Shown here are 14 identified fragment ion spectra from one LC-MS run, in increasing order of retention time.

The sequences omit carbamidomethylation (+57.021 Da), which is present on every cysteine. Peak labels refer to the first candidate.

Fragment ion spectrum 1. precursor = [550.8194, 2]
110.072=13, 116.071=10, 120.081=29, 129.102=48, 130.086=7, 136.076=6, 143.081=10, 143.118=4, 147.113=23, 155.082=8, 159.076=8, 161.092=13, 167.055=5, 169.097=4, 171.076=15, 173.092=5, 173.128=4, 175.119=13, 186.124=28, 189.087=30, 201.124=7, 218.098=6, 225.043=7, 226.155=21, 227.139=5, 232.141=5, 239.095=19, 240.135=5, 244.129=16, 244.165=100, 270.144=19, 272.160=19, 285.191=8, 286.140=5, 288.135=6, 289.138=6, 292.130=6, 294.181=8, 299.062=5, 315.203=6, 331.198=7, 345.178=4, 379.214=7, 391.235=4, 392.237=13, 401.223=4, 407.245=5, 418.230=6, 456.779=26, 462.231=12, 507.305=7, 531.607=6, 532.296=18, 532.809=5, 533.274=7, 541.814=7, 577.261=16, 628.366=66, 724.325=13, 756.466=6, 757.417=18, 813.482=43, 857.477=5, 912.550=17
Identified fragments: 244.165 y2 | 628.366 y6 | 129.102 y1-H2O | 813.482 y8 | 189.087 b2 | 186.124 internal GK | 456.779 y9(2+) | 147.113 y1 | 226.155 y2-H2O | 270.144 b3-H2O | 912.550 y9 | 171.076 b2-H2O | 161.092 a2 | 285.191 internal VGK | 130.086 y1-NH3 | 201.124 internal TV | 507.305 y10(2+) | 541.814 precursor-H2O(2+) | 331.198 y3 | 418.230 y4 | 756.466 y7 | 227.139 y2-NH3 | 407.245 y8(2+) | 857.477 b9 | 345.178 b4 | 173.128 internal TV-CO
Best hit: STVGKPISSPK
Posterior probability: 0.99
Mods: none
Measured neutral mass: 1099.624 Da

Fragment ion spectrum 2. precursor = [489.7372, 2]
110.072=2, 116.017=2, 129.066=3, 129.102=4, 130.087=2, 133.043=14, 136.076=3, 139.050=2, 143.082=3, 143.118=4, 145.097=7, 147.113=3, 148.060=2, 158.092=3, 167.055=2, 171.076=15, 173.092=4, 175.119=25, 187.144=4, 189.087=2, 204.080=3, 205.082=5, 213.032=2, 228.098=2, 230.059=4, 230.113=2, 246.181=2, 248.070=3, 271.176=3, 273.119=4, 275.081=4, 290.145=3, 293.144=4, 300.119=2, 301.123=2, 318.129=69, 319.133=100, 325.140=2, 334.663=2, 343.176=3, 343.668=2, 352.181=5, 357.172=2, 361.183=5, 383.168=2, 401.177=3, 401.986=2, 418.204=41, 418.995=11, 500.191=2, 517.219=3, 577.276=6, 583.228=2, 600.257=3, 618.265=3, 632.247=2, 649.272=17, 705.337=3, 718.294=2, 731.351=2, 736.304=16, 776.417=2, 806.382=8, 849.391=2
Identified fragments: 175.119 y1 | 133.043 imm. C(cam) | 806.382 y6 | 145.097 a2 | 577.276 y4 | 173.092 b2 | 705.337 y5 | 158.092 y1-NH3
Best hit: TATQCLER
Posterior probability: 0.90
Mods: only the fixed ones
Measured neutral mass: 977.460 Da

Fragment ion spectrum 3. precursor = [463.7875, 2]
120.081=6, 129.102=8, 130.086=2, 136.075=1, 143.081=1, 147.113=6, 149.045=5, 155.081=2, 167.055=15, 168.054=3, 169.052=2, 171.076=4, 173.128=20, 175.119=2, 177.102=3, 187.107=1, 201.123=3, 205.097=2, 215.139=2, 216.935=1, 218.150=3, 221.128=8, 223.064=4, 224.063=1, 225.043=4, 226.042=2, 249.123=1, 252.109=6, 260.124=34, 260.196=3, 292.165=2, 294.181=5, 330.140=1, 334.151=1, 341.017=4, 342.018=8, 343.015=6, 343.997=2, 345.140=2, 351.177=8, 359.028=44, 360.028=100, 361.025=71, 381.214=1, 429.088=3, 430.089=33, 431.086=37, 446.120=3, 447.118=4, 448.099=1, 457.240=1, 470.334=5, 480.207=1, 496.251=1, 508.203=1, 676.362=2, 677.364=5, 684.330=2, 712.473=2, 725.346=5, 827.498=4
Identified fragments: 129.102 y1-H2O | 147.113 y1 | 470.334 y4 | 827.498 y6 | 260.196 y2 | 712.473 y5 | 130.086 y1-NH3 | 187.107 a2 | 457.240 b3
Best hit: VDK[+114.0429]PLLK
Posterior probability: 0.90
Mods: a diglycine remnant of ubiquitin on K3
Measured neutral mass: 925.560 Da

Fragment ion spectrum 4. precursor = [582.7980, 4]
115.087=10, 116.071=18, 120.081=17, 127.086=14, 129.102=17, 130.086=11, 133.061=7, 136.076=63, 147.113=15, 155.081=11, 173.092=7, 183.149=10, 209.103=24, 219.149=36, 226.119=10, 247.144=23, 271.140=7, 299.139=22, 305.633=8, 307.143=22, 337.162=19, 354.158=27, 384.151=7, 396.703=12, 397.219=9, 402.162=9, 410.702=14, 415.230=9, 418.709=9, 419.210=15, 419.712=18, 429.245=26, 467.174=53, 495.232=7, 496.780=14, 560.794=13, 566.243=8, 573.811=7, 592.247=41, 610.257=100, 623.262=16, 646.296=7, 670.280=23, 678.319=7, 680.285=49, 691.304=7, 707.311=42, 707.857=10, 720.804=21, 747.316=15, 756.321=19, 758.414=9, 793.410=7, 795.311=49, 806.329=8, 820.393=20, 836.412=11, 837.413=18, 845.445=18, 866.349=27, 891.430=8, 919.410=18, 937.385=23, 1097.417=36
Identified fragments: 136.076 imm. Y | 429.245 y4 | 820.393 b16-H2O(2+) | 845.445 y7 | 129.102 y1-H2O | 147.113 y1 | 127.086 a2 | 155.081 b2 | 130.086 y1-NH3 | 758.414 y6
Best hit: GPNGPNRPQLSTTYSSK[+114.0429]GPQK
Posterior probability: 0.90
Mods: a diglycine remnant of ubiquitin on K17
Measured neutral mass: 2327.163 Da

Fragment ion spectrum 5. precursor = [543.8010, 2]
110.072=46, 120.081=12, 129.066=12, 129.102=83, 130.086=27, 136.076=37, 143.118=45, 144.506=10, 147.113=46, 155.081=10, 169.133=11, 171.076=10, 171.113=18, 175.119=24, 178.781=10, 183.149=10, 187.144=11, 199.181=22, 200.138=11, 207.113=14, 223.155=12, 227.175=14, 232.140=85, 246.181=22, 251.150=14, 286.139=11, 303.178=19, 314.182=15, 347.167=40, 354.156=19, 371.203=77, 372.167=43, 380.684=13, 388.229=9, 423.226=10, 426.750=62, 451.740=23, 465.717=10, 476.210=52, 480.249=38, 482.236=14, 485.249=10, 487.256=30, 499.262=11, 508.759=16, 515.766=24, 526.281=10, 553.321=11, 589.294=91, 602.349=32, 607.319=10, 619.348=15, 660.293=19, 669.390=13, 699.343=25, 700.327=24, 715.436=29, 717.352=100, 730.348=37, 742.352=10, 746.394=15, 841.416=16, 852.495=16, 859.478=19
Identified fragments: 129.102 y1-H2O | 426.750 y8(2+) | 110.072 imm. H | 147.113 y1 | 372.167 b3 | 136.076 imm. Y | 602.349 y6 | 715.436 y7 | 130.086 y1-NH3 | 246.181 y2 | 354.156 b3-H2O | 841.416 b8 | 852.495 y8 | 207.113 a2 | 286.139 internal EGV | 742.352 b7 | 485.249 b4
Best hit: AYHLAEGVVK
Posterior probability: 0.99
Mods: none
Measured neutral mass: 1085.587 Da

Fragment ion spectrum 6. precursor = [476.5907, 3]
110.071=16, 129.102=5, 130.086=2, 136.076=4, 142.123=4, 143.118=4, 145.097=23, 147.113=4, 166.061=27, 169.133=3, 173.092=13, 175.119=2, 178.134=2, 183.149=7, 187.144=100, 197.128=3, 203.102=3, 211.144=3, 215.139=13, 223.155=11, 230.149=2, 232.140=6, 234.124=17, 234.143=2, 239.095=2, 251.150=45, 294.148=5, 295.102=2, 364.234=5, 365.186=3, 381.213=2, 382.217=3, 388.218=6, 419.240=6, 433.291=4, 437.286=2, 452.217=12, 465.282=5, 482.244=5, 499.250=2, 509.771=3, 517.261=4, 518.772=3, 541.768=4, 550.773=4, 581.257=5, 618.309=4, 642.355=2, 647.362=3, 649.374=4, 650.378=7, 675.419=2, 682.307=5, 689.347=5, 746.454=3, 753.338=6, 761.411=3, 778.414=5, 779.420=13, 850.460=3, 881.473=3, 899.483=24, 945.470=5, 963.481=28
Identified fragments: 187.144 a2 | 251.150 internal IH | 963.481 y9 | 899.483 y9-CH4SO | 145.097 internal AT-CO | 110.071 imm. H | 215.139 b2 | 173.092 internal AT | 452.217 y4 | 223.155 internal IH-CO | 183.149 internal PL-CO | 753.338 y7 | 419.240 internal HPLA | 388.218 y4-CH4SO | 465.282 b4 | 294.148 y2 | 945.470 y9-H2O | 129.102 y1-H2O | 482.244 y9(2+) | 581.257 y5 | 364.234 internal IIH | 682.307 y6 | 689.347 y7-CH4SO | 550.773 y10(2+) | 517.261 y5-CH4SO | 618.309 y6-CH4SO | 147.113 y1 | 541.768 y10-H2O(2+) | 746.454 b7 | 365.186 y3 | 211.144 internal PL | 518.772 y10-CH4SO(2+) | 197.128 b2-H2O | 230.149 y2-CH4SO | 437.286 a4 | 130.086 y1-NH3 | 675.419 b6
Best hit: TIIHPLATESAM[+15.9949]K
Posterior probability: 0.99
Mods: oxidation on M12
Measured neutral mass: 1426.750 Da

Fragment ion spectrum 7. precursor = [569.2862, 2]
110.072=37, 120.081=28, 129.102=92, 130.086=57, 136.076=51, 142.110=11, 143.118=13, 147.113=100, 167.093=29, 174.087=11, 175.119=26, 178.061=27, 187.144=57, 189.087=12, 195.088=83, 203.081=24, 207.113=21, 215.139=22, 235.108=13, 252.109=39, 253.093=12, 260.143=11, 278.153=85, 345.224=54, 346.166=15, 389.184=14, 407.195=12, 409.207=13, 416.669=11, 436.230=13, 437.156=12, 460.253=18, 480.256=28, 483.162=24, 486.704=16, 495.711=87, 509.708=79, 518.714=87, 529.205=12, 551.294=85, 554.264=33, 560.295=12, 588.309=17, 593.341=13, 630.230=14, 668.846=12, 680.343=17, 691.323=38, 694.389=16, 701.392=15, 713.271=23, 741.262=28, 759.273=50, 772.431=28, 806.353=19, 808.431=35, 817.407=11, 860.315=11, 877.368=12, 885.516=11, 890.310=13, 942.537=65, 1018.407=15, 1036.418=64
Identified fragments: 808.431 y7 | 480.256 y4 | 120.081 imm. F | 175.119 y1 | 694.389 y6 | 593.341 y5 | 174.087 a2
Best hit: NSQNTITGFR
Posterior probability: 0.90
Mods: none
Measured neutral mass: 1136.558 Da

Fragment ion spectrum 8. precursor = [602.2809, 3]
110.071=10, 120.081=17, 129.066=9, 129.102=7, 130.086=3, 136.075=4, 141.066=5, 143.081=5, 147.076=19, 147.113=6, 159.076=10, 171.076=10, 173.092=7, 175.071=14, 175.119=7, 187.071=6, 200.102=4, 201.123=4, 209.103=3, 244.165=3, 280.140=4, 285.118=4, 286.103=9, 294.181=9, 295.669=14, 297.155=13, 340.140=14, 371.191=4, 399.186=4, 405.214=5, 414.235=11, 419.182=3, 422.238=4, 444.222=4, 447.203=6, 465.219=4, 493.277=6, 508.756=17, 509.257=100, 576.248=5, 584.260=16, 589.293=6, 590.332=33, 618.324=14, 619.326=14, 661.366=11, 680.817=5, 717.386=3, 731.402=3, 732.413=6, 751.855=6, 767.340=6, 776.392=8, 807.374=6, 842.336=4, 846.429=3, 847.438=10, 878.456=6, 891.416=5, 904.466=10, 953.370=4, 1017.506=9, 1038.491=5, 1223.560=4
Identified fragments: 590.332 y5 | 147.076 a2 | 120.081 imm. F | 295.669 y5(2+) | 175.071 b2 | 297.155 internal PAQ | 661.366 y6 | 110.071 imm. H | 294.181 y2 | 286.103 b3-NH3 | 776.392 y7 | 129.102 y1-H2O | 767.340 b8 | 751.855 y14(2+) | 493.277 y4 | 807.374 y15-NH3(2+) | 147.113 y1 | 891.416 y8 | 680.817 y12(2+) | 1038.491 y9 | 405.214 y3-NH3 | 1223.560 y11 | 444.222 internal PAQF | 422.238 y3 | 285.118 b3-H2O | 280.140 internal AAH | 130.086 y1-NH3
Best hit: SSQAAHGQFDDAPAQFK
Posterior probability: 0.99
Mods: none
Measured neutral mass: 1803.821 Da

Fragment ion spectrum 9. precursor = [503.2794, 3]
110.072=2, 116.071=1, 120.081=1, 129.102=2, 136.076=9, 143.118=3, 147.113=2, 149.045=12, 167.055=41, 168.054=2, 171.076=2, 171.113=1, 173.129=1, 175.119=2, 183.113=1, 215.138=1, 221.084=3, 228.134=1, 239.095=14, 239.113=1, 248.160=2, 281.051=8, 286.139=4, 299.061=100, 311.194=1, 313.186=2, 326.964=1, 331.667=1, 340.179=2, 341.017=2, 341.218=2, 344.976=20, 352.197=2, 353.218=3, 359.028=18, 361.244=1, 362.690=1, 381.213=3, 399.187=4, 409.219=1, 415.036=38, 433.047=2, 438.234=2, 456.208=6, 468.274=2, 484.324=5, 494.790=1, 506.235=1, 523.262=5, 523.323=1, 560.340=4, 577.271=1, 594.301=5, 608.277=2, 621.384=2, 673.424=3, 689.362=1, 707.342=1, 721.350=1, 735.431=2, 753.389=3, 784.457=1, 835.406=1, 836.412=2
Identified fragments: 560.340 y5 | 673.424 y6 | 110.072 imm. H | 248.160 y2 | 129.102 y1-H2O | 147.113 y1 | 608.277 b5 | 228.134 b2 | 116.071 y2-NH3(2+) | 707.342 b6 | 835.406 b7 | 361.244 y3 | 784.457 y7-NH3 | 689.362 y12-NH3(2+)
Best hit: LNEHNVQLAQLTK
Posterior probability: 0.90
Mods: none
Measured neutral mass: 1506.816 Da

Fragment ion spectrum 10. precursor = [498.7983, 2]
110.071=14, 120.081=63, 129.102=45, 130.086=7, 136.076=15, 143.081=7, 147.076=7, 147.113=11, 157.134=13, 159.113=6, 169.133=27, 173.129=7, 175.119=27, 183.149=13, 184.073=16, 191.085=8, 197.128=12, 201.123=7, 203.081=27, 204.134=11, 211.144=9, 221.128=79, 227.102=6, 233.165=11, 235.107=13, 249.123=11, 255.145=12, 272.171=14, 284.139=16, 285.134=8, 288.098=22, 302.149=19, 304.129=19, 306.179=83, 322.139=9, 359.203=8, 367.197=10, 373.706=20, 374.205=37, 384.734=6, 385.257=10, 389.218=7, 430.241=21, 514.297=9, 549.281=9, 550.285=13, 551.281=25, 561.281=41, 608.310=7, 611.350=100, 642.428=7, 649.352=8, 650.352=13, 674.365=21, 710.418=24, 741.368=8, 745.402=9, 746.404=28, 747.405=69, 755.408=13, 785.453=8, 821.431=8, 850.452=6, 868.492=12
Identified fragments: 120.081 imm. F | 129.102 y1-H2O | 136.076 imm. Y | 755.408 y6 | 868.492 y7 | 147.113 y1 | 204.134 y2 | 367.197 y3 | 130.086 y1-NH3
Best hit: KLFQLYGK
Posterior probability: 0.90
Mods: none
Measured neutral mass: 995.582 Da

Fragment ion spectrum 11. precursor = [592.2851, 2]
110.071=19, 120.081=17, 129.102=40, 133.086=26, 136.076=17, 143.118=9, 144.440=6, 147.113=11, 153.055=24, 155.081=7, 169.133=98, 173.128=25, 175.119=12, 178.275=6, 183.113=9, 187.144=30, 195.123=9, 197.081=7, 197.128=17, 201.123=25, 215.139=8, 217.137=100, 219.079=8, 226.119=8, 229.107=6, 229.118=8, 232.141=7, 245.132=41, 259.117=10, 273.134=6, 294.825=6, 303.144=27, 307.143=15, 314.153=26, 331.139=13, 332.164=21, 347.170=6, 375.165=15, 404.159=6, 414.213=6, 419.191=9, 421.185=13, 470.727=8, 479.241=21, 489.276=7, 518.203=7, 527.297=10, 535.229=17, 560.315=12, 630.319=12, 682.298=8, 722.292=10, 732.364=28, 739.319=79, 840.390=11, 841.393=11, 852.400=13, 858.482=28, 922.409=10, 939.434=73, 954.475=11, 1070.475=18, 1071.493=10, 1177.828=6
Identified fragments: 217.137 a2 | 739.319 y6 | 939.434 y8 | 245.132 b2 | 129.102 y1-H2O | 314.153 b3-H2O | 201.123 internal SI | 173.128 internal SI-CO | 332.164 b3 | 1070.475 y9 | 120.081 imm. F | 535.229 y4 | 307.143 y2 | 852.400 y7 | 421.185 y3 | 147.113 y1 | 922.409 y8-NH3 | 722.292 y6-NH3 | 183.113 internal SI-H2O | 682.298 y5 | 219.079 internal MS | 518.203 y4-NH3 | 404.159 y3-NH3
Best hit: IMSIGFNNCK
Posterior probability: 0.99
Mods: only the fixed ones
Measured neutral mass: 1182.556 Da

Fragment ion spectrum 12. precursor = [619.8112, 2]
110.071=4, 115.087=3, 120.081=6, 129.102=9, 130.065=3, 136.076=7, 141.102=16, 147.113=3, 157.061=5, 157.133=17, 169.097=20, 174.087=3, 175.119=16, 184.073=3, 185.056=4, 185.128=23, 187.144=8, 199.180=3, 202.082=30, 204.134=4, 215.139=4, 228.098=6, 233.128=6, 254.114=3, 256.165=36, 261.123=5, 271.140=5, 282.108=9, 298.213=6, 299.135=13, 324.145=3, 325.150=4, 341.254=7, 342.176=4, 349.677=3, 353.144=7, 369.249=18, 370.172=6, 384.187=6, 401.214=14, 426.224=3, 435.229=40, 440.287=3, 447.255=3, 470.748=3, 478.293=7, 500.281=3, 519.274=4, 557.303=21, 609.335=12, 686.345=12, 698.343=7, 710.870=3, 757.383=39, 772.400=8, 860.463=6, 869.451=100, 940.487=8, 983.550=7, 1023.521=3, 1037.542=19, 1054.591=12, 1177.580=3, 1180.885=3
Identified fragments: 869.451 y7 | 435.229 y7(2+) | 202.082 b2 | 169.097 internal PA | 1037.542 y9 | 141.102 internal PA-CO | 175.119 y1 | 299.135 b3 | 609.335 y5 | 282.108 b3-NH3 | 940.487 y8 | 772.400 y6 | 136.076 imm. Y | 353.144 b4-NH3 | 233.128 internal PY-CO | 370.172 b4 | 120.081 imm. F | 271.140 a3 | 261.123 internal PY | 519.274 y9(2+) | 342.176 a4 | 185.056 b2-NH3 | 184.073 b2-H2O | 174.087 a2 | 470.748 y8(2+) | 426.224 y7-H2O(2+)
Best hit: SNPAPYSSFLR
Posterior probability: 0.99
Mods: none
Measured neutral mass: 1237.608 Da
Probably mixed in: AIALIAEGVPER (2+, m/z 619.86): 185.128 b2 | 256.165 b3 | 369.249 b4 | 401.214 y3 | 500.281 y4 | 557.303 y5 | 686.345 y6 | 757.383 y7 | 983.550 y9 | 1054.591 y10

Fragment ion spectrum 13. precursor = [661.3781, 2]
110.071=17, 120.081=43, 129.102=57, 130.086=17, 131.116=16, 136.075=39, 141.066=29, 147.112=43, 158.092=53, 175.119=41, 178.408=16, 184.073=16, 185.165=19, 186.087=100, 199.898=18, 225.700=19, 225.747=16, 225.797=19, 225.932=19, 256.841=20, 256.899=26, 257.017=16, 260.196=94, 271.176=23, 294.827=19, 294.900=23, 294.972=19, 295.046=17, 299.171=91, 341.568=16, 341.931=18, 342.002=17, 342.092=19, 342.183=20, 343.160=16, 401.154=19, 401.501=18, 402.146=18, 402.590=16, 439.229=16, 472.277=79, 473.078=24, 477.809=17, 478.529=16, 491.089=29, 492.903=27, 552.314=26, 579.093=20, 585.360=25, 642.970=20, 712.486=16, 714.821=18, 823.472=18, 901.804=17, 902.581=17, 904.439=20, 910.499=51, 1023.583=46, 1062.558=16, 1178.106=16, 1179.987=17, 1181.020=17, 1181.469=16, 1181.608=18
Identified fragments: 186.087 b2 | 260.196 y2 | 299.171 b3 | 472.277 y4 | 129.102 y1-H2O | 158.092 a2 | 910.499 y8 | 1023.583 y9 | 147.112 y1 | 585.360 y5 | 271.176 a3 | 823.472 y7 | 110.071 imm. H | 130.086 y1-NH3 | 1062.558 b10 | 439.229 internal LSTH
Best hit: NALLSTHLPDLK
Posterior probability: 0.99
Mods: none
Measured neutral mass: 1320.742 Da

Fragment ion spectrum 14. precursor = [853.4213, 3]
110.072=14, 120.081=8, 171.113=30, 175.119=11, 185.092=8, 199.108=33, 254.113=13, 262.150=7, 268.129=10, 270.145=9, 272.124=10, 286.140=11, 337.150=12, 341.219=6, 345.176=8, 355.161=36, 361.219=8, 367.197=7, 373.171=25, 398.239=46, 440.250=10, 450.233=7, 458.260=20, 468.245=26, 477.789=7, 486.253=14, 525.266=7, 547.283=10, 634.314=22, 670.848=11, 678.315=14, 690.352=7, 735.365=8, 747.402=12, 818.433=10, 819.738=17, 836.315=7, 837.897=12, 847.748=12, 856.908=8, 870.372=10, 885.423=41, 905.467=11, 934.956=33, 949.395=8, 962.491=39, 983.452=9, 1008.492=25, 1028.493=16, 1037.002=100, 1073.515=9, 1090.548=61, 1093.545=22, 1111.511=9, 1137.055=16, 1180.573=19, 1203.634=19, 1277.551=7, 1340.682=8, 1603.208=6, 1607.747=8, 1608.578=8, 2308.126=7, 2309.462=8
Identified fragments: 1037.002 y20(2+) | 1090.548 y11 | 885.423 y17(2+) | 962.491 y10 | 355.161 b4-H2O | 199.108 b2 | 934.956 y18(2+) | 171.113 a2 | 468.245 b5-H2O | 373.171 b4 | 1008.492 y19(2+) | 1093.545 y21(2+) | 634.314 y6 | 458.260 a5 | 1180.573 y23(2+) | 1203.634 y12 | 819.738 y24(3+) | 1028.493 y20-NH3(2+) | 1137.055 y22(2+) | 678.315 b13(2+) | 110.072 imm. H | 486.253 b5 | 254.113 internal PSS-H2O | 847.748 precursor-NH3(3+) | 747.402 y7 | 286.140 b3 | 670.848 y13(2+) | 905.467 y9 | 175.119 y1 | 272.124 internal PSS | 547.283 y5 | 818.433 y8 | 268.129 b3-H2O | 1073.515 y11-NH3 | 361.219 y3 | 735.365 y14(2+) | 1340.682 y13 | 120.081 imm. F | 345.176 a4 | 856.908 y16(2+) | 185.092 internal PS | 262.150 y2 | 525.266 b6-H2O
Best hit: TPSSIGFVGNEEHIQGSALSGEVSR
Posterior probability: 0.99
Mods: none
Measured neutral mass: 2557.242 Da

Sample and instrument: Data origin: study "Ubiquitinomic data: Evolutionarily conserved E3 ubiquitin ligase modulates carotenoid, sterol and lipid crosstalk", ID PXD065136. Species of origin: Phaffia rhodozyma. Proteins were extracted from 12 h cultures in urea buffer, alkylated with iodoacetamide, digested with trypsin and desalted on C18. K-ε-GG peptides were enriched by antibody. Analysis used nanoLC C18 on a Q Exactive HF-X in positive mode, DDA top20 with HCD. Conditions of this sample: strain: CBS 6938; material: cells; time: 12 h culture; extract: K-ε-GG ubiquitin remnant peptide enrichment. Protease for the digest: trypsin. Measured on Q Exactive HF-X (HCD).